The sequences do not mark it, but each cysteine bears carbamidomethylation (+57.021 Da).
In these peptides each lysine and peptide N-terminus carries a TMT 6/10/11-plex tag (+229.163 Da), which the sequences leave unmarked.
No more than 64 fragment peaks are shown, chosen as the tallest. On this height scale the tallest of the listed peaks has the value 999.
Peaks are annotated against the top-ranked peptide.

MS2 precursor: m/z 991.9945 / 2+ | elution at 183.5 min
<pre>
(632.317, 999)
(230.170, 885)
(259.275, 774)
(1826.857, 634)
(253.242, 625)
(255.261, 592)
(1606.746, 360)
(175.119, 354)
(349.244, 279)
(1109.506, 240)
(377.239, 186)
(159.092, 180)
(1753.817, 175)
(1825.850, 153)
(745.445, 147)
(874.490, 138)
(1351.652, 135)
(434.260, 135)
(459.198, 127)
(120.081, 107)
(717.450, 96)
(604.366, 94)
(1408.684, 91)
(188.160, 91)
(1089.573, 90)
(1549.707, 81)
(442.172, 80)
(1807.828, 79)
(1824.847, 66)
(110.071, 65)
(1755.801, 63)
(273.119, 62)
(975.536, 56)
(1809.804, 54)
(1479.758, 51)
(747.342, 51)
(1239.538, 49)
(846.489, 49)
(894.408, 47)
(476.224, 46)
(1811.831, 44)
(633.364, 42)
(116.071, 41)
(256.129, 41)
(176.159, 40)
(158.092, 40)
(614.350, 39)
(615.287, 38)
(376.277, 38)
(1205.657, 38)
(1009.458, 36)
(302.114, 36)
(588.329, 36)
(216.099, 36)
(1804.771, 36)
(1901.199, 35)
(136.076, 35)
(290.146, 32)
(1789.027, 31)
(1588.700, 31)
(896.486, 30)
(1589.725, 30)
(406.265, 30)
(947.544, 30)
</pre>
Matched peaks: y1 (175.119), y2 (290.146), y3 (476.224), y5 (632.317), y6 (747.342), y7 (894.408), y9 (1109.506), y13 (1549.707), y14 (1606.746), b1 (377.239), b2 (434.260), b5 (745.445), b6 (874.490), b7 (975.536), b8 (1089.573), b11 (1408.684), y1-NH3 (158.092), y2-NH3 (273.119), y3-NH3 (459.198), y5-NH3 (615.287), y14-NH3 (1589.725), b4-H2O (614.350), a1 (349.244), a2 (406.265), a5 (717.450), a6 (846.489), a7 (947.544), TN internal (216.099), GPT internal (256.129), WD internal (302.114), imm. F (120.081), imm. W (159.092), whole tag (230.170)
Proposed sequence: FGPTLETNFDGVWDR
Confidence: 99%
Modified residues: only the fixed ones
Calculated mass: 1981.9737 Da
Explained intensity: 55%
Bond coverage: 12 of 14
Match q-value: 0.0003

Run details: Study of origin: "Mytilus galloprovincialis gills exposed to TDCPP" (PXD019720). The origin of the sample is Mytilus galloprovincialis. Sample details: run type: fraction series; material: gills; mixed conditions: control, solvent control (acetone) and TDCPP 10 µg/L at 7 and 28 days; extract: high pH reversed-phase peptide fraction; fraction: fraction 5. Proteolysis was carried out with trypsin. Recorded on LTQ Orbitrap Elite.